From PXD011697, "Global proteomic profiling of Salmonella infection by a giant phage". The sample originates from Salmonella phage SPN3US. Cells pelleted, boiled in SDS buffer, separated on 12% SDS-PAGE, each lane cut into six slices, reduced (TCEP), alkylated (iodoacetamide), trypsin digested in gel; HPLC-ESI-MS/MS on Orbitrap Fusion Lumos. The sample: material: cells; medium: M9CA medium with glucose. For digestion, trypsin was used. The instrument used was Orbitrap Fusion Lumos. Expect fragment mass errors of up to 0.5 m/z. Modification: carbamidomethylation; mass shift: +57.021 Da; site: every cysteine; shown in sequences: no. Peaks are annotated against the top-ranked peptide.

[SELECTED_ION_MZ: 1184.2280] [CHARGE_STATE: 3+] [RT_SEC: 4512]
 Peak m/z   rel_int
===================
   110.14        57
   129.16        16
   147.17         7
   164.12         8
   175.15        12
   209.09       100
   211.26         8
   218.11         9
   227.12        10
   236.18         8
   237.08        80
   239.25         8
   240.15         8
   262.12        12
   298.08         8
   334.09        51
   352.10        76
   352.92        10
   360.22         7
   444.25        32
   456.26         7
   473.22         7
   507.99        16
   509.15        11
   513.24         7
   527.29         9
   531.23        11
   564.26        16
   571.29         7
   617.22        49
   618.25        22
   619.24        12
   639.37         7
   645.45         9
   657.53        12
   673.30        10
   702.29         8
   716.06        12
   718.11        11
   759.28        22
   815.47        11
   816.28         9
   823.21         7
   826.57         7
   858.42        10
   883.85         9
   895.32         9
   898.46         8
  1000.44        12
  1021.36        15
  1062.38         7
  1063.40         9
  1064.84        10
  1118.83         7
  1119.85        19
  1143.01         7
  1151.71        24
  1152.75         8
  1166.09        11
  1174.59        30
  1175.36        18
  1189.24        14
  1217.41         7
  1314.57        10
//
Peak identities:
m/z 209.09: a2+
m/z 237.08: b2+
m/z 352.10: b3+
m/z 110.14: immonium H
m/z 334.09: b3-H2O+
m/z 444.25: y4+
m/z 1174.59: b11+
m/z 759.28: y8+
m/z 129.16: y1-H2O+
m/z 564.26: b5+
m/z 1021.36: y10+
m/z 1189.24: y21++
m/z 531.23: y5+
m/z 858.42: y9+
m/z 1314.57: y13+
m/z 352.92: b3+ iso1
m/z 645.45: y6+
m/z 218.11: y2+
m/z 898.46: b23+++
m/z 702.29: y7+
m/z 1118.83: b19++
m/z 1217.41: y12+
m/z 147.17: y1+
m/z 513.24: y5-H2O+
Peptide candidates:
1. HVDPDYSSTGDWPFRPLEHPPVYVGGNSPEAK: 90%
Chemical formula: C161H228N42O50 | Mass error: +0.9 ppm | Share of listed intensity explained: 57% | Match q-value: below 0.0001 | Source protein: Lipoprotein (SPN3US_0205, G5DEU8) | Residues: 22-53 | Species: Salmonella phage